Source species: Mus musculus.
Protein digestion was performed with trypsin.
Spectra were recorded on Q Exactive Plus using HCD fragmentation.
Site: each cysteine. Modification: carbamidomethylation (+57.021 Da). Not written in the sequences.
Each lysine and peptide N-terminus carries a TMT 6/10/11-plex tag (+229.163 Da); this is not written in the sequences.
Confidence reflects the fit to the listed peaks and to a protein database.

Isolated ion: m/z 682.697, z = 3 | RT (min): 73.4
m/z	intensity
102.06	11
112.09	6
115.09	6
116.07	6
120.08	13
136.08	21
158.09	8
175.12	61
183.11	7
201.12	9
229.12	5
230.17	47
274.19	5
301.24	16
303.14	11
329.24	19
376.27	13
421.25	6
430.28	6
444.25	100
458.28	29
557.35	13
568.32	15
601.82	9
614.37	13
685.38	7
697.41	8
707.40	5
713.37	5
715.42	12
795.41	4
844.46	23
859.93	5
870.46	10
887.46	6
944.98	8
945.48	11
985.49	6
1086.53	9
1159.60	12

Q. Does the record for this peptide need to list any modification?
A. No, none to report.

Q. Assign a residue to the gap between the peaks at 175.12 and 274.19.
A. Measured gap 99.07 versus residue mass 99.07: a match to valine (V).

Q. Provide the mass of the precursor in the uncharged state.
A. Mass (neutral) 2045.069 Da, computed as (m/z − 1.00728) × 3.

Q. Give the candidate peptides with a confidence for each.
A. VEVGTEVTDYRFFVR, high, 99%

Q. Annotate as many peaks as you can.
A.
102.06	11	Imm-E
112.09	6	Imm-R-NH3
115.09	6	n/a
116.07	6	n/a
120.08	13	Imm-F
136.08	21	Imm-Y
158.09	8	y1-NH3
175.12	61	y1
183.11	7	int. VT-H2O
201.12	9	int. VT
229.12	5	int. EV
230.17	47	whole tag
274.19	5	y2
301.24	16	a1
303.14	11	n/a
329.24	19	b1
376.27	13	n/a
421.25	6	y3
430.28	6	a2
444.25	100	y6++
458.28	29	b2
557.35	13	b3
568.32	15	y4
601.82	9	y9++
614.37	13	b4
685.38	7	n/a
697.41	8	b5-H2O
707.40	5	y5-NH3
713.37	5	n/a
715.42	12	b5
795.41	4	n/a
844.46	23	b6
859.93	5	n/a
870.46	10	y6-NH3
887.46	6	n/a
944.98	8	n/a
945.48	11	n/a
985.49	6	y7-NH3
1086.53	9	y8-NH3
1159.60	12	b9

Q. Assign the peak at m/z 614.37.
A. m/z 614.37 represents b4, namely the first 4 residues (VEVG), charge 1+.

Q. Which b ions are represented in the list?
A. b1, b2, b3, b4, b5, b6 and b9.

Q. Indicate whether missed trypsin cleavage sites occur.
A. The sequence shows 1: after R11.